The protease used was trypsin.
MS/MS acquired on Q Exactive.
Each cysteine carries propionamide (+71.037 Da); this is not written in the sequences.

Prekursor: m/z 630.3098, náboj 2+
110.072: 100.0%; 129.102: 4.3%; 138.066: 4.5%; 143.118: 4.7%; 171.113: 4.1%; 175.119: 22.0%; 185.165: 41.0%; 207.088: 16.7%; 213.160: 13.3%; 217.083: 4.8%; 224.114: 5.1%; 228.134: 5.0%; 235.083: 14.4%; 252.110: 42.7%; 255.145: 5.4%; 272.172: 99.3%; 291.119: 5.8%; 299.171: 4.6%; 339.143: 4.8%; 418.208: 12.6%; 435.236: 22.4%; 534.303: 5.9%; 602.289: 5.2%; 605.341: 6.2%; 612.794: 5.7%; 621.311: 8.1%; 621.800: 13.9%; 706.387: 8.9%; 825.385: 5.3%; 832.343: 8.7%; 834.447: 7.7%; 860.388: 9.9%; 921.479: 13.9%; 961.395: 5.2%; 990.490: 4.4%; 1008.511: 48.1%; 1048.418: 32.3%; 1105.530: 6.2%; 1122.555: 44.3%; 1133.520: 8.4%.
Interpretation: HNSSQTAVPYR, 98%
Elemental formula: C53H82N18O18
Share of listed intensity explained: 59%
Bonds covered: 9 of 10
Measured neutral mass: 1258.605 Da
Fragment matches: y1 = 175.119, y3 = 435.236, y4 = 534.303, y5 = 605.341, y6 = 706.387, y7 = 834.447, y8 = 921.479, y9 = 1008.511, y10 = 1122.555, b2 = 252.110, b3 = 339.143, b8 = 825.385, y3-NH3 = 418.208, y10-NH3 = 1105.530, b2-NH3 = 235.083, a2 = 224.114, p-H2O++ = 621.311, p-NH3++ = 621.800, int. AV-CO = 143.118, int. AV = 171.113, imm(H) = 110.072